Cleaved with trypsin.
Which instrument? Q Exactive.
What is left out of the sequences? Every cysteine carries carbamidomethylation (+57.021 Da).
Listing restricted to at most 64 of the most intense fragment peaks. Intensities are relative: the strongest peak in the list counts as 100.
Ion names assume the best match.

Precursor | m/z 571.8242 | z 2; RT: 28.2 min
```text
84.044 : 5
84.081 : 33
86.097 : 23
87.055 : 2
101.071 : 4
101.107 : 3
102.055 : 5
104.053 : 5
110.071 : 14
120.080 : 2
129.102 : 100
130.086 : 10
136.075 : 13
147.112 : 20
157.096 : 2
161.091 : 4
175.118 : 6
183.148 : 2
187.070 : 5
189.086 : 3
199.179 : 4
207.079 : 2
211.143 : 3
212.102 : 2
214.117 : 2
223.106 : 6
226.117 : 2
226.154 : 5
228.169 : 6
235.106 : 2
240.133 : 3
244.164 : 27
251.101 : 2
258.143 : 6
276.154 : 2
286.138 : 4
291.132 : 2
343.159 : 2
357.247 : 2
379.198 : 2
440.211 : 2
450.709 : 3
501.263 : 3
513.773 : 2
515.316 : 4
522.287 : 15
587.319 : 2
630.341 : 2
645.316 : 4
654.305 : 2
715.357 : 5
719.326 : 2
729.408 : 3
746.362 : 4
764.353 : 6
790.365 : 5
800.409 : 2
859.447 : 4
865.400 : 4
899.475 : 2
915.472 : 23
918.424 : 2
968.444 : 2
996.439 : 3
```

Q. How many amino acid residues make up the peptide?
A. It has 11 residues.

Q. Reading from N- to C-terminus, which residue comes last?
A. Lysine [K].

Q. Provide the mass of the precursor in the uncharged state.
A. 1141.634 Da = 2 × (m/z − 1.00728).

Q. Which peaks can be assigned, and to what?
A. 84.044 immonium E-H2O, 84.081 immonium K-NH3, 86.097 immonium L/I, 101.107 immonium K, 102.055 immonium E, 129.102 y1-H2O, 130.086 y1-NH3, 147.112 y1, 211.143 b2-NH3, 226.154 y2-H2O, 228.169 b2, 244.164 y2, 286.138 internal-GEV, 357.247 y3, 513.773 y10-NH3²⁺, 515.316 y5, 522.287 y10²⁺, 630.341 y6, 729.408 y7, 899.475 b9, 915.472 y9

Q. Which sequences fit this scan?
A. VKGEVDASLPK [very strong, 99%]